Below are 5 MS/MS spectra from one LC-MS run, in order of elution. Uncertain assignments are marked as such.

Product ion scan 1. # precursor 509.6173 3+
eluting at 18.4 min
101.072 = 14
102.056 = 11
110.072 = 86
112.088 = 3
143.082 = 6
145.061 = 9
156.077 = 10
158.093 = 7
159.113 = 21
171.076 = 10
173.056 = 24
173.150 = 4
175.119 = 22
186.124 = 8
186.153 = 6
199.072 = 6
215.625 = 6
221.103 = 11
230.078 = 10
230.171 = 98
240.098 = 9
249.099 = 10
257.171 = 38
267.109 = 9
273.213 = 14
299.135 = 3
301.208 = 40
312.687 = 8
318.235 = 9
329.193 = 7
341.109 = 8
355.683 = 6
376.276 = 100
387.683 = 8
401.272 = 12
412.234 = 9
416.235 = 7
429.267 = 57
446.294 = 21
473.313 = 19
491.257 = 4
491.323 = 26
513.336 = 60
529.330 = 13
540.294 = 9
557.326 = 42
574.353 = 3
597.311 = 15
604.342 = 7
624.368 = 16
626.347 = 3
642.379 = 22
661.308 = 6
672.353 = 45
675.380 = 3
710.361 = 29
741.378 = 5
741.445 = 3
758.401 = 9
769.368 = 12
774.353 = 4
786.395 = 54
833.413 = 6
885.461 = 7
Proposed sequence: [TMT6plex]-AQQN[Deamidated]NVEHK[TMT6plex]
Reliability: 95%
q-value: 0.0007
From protein: Small ribosomal subunit protein eS7 (Rps7, P62082)
Position in protein: 161-169
Taxon: Mus musculus
Interpreted peaks: {"376.276": "y(1)", "513.336": "y(2)", "257.171": "y(2)²⁺", "642.379": "y(3)", "741.445": "y(4)", "301.208": "b(1)", "429.267": "b(2)", "557.326": "b(3)", "672.353": "b(4)", "786.395": "b(5)", "885.461": "b(6)", "624.368": "y(3)-H2O", "312.687": "y(3)-H2O²⁺", "540.294": "b(3)-NH3", "769.368": "b(5)-NH3", "273.213": "a(1)", "401.272": "a(2)", "529.330": "a(3)", "758.401": "a(5)", "230.078": "int. N[Deamidated]N", "249.099": "int. EH-H2O", "267.109": "int. EH", "101.072": "imm Q", "102.056": "imm E", "110.072": "imm H", "230.171": "cleaved tag"}

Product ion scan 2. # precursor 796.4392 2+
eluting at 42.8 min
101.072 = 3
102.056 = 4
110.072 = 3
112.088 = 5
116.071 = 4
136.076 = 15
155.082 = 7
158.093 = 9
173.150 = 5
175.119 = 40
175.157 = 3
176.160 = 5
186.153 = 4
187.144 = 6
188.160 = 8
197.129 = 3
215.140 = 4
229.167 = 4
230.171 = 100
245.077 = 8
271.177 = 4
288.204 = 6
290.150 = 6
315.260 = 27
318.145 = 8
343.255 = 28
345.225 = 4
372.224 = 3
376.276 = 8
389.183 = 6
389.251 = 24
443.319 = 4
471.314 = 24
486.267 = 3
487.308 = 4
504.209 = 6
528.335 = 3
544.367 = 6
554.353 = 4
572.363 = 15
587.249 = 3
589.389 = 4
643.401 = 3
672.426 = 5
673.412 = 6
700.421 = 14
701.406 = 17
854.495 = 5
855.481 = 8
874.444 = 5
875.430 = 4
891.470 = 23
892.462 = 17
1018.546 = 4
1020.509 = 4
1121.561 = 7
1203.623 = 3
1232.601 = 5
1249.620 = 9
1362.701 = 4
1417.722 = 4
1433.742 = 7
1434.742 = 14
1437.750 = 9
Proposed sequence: [TMT6plex]-IQTQPGYAN[Deamidated]TLR
Reliability: 50%
Close rivals: [TMT6plex]-IQTQ[Deamidated]PGYANTLR - 45%
Same sequence; the site is what is uncertain.
From protein: Solute carrier family 25 member 3 (Slc25a3, Q8VEM8)
Position in protein: 185-196
Taxon: Mus musculus
Interpreted peaks (first sequence): {"175.119": "y(1)", "288.204": "y(2)", "389.251": "y(3)", "892.462": "y(8)", "1020.509": "y(9)", "1121.561": "y(10)", "1249.620": "y(11)", "343.255": "b(1)", "471.314": "b(2)", "572.363": "b(3)", "700.421": "b(4)", "854.495": "b(6)", "1203.623": "b(9)", "158.093": "y(1)-NH3", "271.177": "y(2)-NH3", "372.224": "y(3)-NH3", "486.267": "y(4)-H2O", "874.444": "y(8)-H2O", "875.430": "y(8)-NH3", "1232.601": "y(11)-NH3", "554.353": "b(3)-H2O", "315.260": "a(1)", "443.319": "a(2)", "544.367": "a(3)", "672.426": "a(4)", "155.082": "int. PG", "187.144": "int. TL-CO", "197.129": "int. TL-H2O", "215.140": "int. TL", "318.145": "int. PGY", "389.183": "int. PGYA", "504.209": "int. PGYAN[Deamidated]", "101.072": "imm Q", "112.088": "imm R-NH3", "136.076": "imm Y", "230.171": "cleaved tag"}

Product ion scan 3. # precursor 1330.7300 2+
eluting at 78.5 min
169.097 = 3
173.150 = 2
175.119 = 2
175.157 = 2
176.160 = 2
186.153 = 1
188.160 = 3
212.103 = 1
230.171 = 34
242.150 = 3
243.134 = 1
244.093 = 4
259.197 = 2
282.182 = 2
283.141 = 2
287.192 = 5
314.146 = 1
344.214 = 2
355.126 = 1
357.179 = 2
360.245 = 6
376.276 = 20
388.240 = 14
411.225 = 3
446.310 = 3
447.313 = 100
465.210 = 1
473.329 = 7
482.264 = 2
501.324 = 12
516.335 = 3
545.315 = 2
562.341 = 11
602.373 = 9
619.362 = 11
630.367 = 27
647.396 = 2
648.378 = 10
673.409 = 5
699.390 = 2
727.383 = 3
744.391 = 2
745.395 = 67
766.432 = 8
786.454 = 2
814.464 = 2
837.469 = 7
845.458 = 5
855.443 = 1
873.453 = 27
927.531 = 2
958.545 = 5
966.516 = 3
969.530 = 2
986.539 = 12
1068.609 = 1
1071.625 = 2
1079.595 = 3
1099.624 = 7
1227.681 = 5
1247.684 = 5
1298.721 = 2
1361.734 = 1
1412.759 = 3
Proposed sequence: [TMT6plex]-GTLEDQIISANPLLEAFGN[Deamidated]AK[TMT6plex]
Reliability: 99%
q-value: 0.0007
Interpreted peaks: {"376.276": "y(1)", "447.313": "y(2)", "562.341": "y(3)", "619.362": "y(4)", "766.432": "y(5)", "837.469": "y(6)", "966.516": "y(7)", "1079.595": "y(8)", "958.545": "y(16)²⁺", "287.192": "b(1)", "388.240": "b(2)", "501.324": "b(3)", "630.367": "b(4)", "745.395": "b(5)", "873.453": "b(6)", "986.539": "b(7)", "1099.624": "b(8)", "545.315": "y(3)-NH3", "727.383": "b(5)-H2O", "855.443": "b(6)-H2O", "259.197": "a(1)", "360.245": "a(2)", "473.329": "a(3)", "602.373": "a(4)", "845.458": "a(6)", "1071.625": "a(8)", "212.103": "int. NP", "242.150": "int. QI", "243.134": "int. LE", "244.093": "int. DQ", "283.141": "int. ANP", "357.179": "int. DQI", "230.171": "cleaved tag"}

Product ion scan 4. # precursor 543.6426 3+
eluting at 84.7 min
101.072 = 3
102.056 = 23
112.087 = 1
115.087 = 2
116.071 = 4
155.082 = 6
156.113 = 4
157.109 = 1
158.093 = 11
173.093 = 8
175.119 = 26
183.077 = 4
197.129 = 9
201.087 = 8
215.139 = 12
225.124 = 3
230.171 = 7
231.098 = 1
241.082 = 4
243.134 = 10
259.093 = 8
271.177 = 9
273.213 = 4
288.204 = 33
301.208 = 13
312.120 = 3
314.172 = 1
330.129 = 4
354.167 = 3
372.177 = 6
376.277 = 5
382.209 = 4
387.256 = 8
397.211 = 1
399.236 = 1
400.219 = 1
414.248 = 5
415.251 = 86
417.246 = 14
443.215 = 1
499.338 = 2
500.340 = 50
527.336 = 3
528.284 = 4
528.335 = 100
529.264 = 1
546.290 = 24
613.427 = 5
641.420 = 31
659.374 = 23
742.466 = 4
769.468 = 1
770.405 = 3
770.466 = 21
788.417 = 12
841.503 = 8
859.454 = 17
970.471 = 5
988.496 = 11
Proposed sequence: [TMT6plex]-ANLLQ[Deamidated]AEIEELR
Reliability: 99%
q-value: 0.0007
Interpreted peaks: {"175.119": "y(1)", "288.204": "y(2)", "417.246": "y(3)", "546.290": "y(4)", "659.374": "y(5)", "788.417": "y(6)", "859.454": "y(7)", "988.496": "y(8)", "301.208": "b(1)", "415.251": "b(2)", "528.335": "b(3)", "641.420": "b(4)", "770.466": "b(5)", "841.503": "b(6)", "157.109": "y(1)-H2O", "158.093": "y(1)-NH3", "271.177": "y(2)-NH3", "399.236": "y(3)-H2O", "400.219": "y(3)-NH3", "528.284": "y(4)-H2O", "529.264": "y(4)-NH3", "770.405": "y(6)-H2O", "273.213": "a(1)", "387.256": "a(2)", "500.340": "a(3)", "613.427": "a(4)", "742.466": "a(5)", "173.093": "int. Q[Deamidated]A-CO", "201.087": "int. Q[Deamidated]A", "215.139": "int. LQ[Deamidated]-CO", "231.098": "int. EE-CO", "241.082": "int. EE-H2O", "243.134": "int. LQ[Deamidated]", "259.093": "int. EE", "312.120": "int. Q[Deamidated]AE-H2O", "314.172": "int. LQ[Deamidated]A", "330.129": "int. Q[Deamidated]AE", "354.167": "int. EIE-H2O", "372.177": "int. EIE", "443.215": "int. LQ[Deamidated]AE", "102.056": "imm E", "112.087": "imm R-NH3", "230.171": "cleaved tag"}

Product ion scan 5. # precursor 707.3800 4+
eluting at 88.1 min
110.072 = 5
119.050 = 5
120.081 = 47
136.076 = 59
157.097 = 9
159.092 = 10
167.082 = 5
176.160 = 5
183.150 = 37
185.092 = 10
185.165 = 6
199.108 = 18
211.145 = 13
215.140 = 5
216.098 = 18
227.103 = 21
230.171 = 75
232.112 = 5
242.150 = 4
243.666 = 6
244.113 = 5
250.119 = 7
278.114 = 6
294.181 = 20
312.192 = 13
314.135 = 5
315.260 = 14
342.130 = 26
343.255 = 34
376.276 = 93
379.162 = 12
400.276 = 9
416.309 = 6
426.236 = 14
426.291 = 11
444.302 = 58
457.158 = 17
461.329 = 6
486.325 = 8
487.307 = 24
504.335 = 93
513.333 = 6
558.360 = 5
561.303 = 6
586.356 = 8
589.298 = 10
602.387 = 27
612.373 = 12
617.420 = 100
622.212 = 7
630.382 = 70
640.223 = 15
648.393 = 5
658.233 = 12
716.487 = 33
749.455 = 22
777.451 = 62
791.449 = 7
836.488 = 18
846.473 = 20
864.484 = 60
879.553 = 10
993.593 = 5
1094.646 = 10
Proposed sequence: [TMT6plex]-LTWFSPEDDGGSPITNYVIQK[TMT6plex] isolated at M+1
Reliability: 99%
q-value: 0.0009
From protein: Titin (Ttn, A2ASS6)
Position in protein: 18424-18444
Taxon: Mus musculus
Interpreted peaks: {"376.276": "y(1)", "504.335": "y(2)", "617.420": "y(3)", "716.487": "y(4)", "879.553": "y(5)", "993.593": "y(6)", "1094.646": "y(7)", "343.255": "b(1)", "444.302": "b(2)", "630.382": "b(3)", "777.451": "b(4)", "864.484": "b(5)", "486.325": "y(2)-H2O", "487.307": "y(2)-NH3", "426.291": "b(2)-H2O", "612.373": "b(3)-H2O", "846.473": "b(5)-H2O", "315.260": "a(1)", "416.309": "a(2)", "602.387": "a(3)", "749.455": "a(4)", "836.488": "a(5)", "157.097": "int. SP-CO", "167.082": "int. SP-H2O", "183.150": "int. PI-CO", "185.092": "int. SP", "199.108": "int. PE-CO", "211.145": "int. PI", "215.140": "int. IT", "216.098": "int. TN", "227.103": "int. PE", "242.150": "int. IQ", "250.119": "int. NY-CO", "278.114": "int. NY", "294.181": "int. PIT-H2O", "312.192": "int. PIT", "314.135": "int. SPE", "342.130": "int. PED", "379.162": "int. TNY", "426.236": "int. PITN", "457.158": "int. PEDD", "589.298": "int. PITNY", "120.081": "imm F", "136.076": "imm Y", "159.092": "imm W", "230.171": "cleaved tag"}

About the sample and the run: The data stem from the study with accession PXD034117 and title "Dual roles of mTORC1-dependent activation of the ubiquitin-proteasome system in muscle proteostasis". This sample is of Mus musculus origin. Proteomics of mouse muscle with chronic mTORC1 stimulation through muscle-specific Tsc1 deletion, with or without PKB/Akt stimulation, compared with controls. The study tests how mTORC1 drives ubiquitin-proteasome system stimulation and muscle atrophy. The sample: material: skeletal muscle. Protease: trypsin. Analysis was carried out on Q Exactive HF.